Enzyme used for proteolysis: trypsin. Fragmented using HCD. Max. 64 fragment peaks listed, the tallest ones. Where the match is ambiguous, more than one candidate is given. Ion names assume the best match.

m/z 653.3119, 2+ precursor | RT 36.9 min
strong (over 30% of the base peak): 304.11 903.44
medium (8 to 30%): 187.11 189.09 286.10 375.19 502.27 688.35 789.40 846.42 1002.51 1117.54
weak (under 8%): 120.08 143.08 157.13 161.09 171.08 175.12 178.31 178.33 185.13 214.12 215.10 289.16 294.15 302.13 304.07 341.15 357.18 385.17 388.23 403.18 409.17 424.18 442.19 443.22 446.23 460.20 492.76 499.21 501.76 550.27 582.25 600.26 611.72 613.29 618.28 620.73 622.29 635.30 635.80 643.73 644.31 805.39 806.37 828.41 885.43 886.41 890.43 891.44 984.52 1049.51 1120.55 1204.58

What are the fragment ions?
175.12 -> y1, 289.16 -> y2, 388.23 -> y3, 502.27 -> y4, 688.35 -> y5, 789.40 -> y6, 846.42 -> y7, 903.44 -> y8, 1002.51 -> y9, 501.76 -> y9²⁺, 1117.54 -> y10, 189.09 -> b2, 304.11 -> b3, 403.18 -> b4, 460.20 -> b5, 618.28 -> b7, 828.41 -> y7-H2O, 885.43 -> y8-H2O, 886.41 -> y8-NH3, 443.22 -> y8-H2O²⁺, 492.76 -> y9-H2O²⁺, 550.27 -> y10-H2O²⁺, 171.08 -> b2-H2O, 286.10 -> b3-H2O, 385.17 -> b4-H2O, 442.19 -> b5-H2O, 499.21 -> b6-H2O, 600.26 -> b7-H2O, 161.09 -> a2, 375.19 -> a4, 644.31 -> prec-H2O²⁺, 187.11 -> internal DV-CO, 214.12 -> internal NV, 215.10 -> internal DV, 302.13 -> internal SDV

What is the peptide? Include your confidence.
TSDVGGTWNVNR (99%)

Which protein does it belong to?
Flavin-containing monooxygenase (Rt10032_c21g6430, A0A511KPX4, Rhodotorula toruloides), residues 61 to 72; number of other genes with the same peptide: 2.

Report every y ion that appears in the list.
y1, y2, y3, y4, y5, y6, y7, y8, y9 and y10.

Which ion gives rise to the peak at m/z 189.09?
The identity of the m/z 189.09 peak is b2: the first 2 residues (TS), charge 1+.